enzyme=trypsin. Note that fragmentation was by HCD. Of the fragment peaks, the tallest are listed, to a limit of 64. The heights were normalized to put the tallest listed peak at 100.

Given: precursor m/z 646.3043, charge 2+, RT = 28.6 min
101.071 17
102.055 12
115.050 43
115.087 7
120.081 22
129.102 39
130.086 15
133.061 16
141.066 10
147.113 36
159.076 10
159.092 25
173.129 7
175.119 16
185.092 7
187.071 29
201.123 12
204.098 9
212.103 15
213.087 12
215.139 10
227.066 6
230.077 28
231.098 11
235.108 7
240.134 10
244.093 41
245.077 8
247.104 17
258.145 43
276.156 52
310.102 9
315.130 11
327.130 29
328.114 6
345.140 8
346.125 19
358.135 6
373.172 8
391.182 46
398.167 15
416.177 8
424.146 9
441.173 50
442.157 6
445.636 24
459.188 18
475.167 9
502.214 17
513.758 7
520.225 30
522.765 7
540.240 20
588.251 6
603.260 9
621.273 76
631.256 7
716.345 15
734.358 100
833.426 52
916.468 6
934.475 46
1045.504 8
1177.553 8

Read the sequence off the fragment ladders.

Neutral precursor mass: 1290.594 Da, from m/z 646.3043 at charge 2+.

We read the y series from the C-terminus, starting from water plus a proton (19.018):
y1 147.113: +128.095 = K
y2 276.156: +129.043 = E
y3 391.182: +115.026 = D
y4 520.225: +129.043 = E
y5 621.273: +101.048 = T
y6 734.358: +113.085 = L/I
y7 833.426: +99.068 = V
y8 934.475: +101.049 = T
y10 1177.553: +243.078 = a gap that may be D + Q, or E + N (this step gives no order)
MH+ minus the last y ion: 114.05 = possibly N, or G + G

b fragments, read from the N-terminus, starting with one proton (1.007):
b ion 115.050: +114.043 = possibly N, or G + G
b ion 230.077: +115.027 = D
b ion 358.135: +128.058 = Q
b ion 459.188: +101.053 = T

Partial sequence: [114.043]DQTVLTEDEK. Each L may be isoleucine.

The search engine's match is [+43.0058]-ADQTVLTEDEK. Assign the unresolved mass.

114.043 Da is [+43.0058]-A, whose residues add up to 114.043.
Whole peptide: calculated 1290.594 Da, measured 1290.594.

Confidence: almost certain, 99%
Fragment assignments:
imm. Q: 101.071
imm. E: 102.055
b_1: 115.050
y_1-H2O: 129.102
y_1-NH3: 130.086
y_1: 147.113
internal-TV-CO: 173.129
internal-TV: 201.123
internal-TE-H2O: 213.087
internal-LT: 215.139
internal-ED-H2O: 227.066
b_2: 230.077
internal-TE: 231.098
internal-DQ: 244.093
internal-ED: 245.077
y_2-H2O: 258.145
y_2: 276.156
internal-DQT-H2O: 327.130
internal-TED-H2O: 328.114
internal-DQT: 345.140
internal-TED: 346.125
b_3: 358.135
y_3-H2O: 373.172
y_3: 391.182
b_4-H2O: 441.173
b_4-NH3: 442.157
b_4: 459.188
internal-TEDE: 475.167
y_4-H2O: 502.214
y_4: 520.225
y_9-H2O 2+: 522.765
b_5-H2O: 540.240
y_5-H2O: 603.260
y_5: 621.273
y_6-H2O: 716.345
y_6: 734.358
y_7: 833.426
y_8-H2O: 916.468
y_8: 934.475
y_9-NH3: 1045.504
y_10: 1177.553